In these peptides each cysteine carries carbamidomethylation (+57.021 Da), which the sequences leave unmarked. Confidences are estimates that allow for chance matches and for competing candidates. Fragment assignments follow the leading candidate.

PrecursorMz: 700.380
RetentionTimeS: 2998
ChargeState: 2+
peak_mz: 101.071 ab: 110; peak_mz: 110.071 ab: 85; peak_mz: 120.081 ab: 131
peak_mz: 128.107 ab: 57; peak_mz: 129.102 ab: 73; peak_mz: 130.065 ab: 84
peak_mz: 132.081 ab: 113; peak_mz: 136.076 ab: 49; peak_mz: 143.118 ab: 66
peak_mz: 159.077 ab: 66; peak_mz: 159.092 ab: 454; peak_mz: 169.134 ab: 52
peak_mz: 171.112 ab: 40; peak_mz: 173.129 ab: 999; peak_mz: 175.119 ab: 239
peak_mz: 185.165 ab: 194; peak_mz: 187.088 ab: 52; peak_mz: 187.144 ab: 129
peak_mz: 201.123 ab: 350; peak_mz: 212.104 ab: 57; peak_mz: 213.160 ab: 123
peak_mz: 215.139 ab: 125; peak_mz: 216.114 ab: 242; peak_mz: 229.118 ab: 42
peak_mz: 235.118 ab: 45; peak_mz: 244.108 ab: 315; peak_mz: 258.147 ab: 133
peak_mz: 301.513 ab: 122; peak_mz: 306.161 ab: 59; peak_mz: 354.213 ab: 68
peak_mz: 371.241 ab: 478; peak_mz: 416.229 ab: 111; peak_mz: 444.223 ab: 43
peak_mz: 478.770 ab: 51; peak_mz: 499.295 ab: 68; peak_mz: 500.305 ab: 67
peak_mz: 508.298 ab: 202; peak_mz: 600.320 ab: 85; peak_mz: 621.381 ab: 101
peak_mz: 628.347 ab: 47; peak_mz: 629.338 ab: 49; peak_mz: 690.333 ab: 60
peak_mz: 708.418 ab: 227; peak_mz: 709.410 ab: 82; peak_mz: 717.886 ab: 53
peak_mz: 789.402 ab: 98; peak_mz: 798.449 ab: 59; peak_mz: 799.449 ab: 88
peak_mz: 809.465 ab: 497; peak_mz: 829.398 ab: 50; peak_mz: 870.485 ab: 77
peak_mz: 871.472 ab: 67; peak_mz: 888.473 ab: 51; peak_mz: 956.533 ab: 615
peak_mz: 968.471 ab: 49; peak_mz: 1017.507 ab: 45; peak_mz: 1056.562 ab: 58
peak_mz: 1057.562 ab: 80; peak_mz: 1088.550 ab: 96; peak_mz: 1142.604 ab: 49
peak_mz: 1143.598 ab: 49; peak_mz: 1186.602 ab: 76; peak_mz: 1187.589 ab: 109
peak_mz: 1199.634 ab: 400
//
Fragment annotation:
  175.119 y1 +R
  371.241 y3 +PV
  508.298 y4 +H
  621.381 y5 +L
  708.418 y6 +S
  809.465 y7 +T
  956.533 y8 +F
  478.770 y8++
  1142.604 y9 +W
  1199.634 y10 +G
  600.320 y10++
  201.123 b2 +TV
  258.147 b3 +G
  444.223 b4 +W
  354.213 y3-NH3
  173.129 a2
  416.229 a4
  216.114 internal GW-CO
  235.118 internal HP
  244.108 internal GW
  110.071 imm. H
  120.081 imm. F
  159.092 imm. W
  1143.598 y9 13C
Call: TVGWFTSLHPVR
Conf.: very high
Monoisotopic mass: 1398.7408 Da
Matched intensity: 66%
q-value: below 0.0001
Observed mass: 1398.745 Da
Order taken from the database: T1-V2, P10-V11

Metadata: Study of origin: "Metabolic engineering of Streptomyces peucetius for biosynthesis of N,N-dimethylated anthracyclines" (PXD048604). Source species: Streptomyces peucetius subsp. caesius. Digestion of the proteins employed trypsin. Setup: Q Exactive HF, HCD.